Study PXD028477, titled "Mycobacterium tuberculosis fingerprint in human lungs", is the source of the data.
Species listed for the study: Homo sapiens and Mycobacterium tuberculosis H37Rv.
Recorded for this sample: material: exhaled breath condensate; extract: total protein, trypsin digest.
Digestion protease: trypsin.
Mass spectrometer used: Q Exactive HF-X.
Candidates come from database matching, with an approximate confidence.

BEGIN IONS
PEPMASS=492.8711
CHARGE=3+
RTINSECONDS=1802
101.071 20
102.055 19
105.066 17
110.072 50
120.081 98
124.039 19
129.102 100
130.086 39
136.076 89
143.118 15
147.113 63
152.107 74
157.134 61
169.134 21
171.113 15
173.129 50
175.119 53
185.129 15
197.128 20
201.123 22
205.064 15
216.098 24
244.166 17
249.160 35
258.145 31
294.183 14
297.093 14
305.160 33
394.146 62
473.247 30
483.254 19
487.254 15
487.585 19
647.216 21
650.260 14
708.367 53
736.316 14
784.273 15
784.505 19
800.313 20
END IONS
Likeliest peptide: LGM(ox)FDLHYC(cys)DK, 0.40; alternatively anything else, 0.60
Observed mass: 1475.591 Da
Interpreted peaks:
129.102	y1-18
120.081	immonium F
136.076	immonium Y
147.113	y1
110.072	immonium H
130.086	y1-17
647.216	y4
784.273	y5
143.118	a2
171.113	b2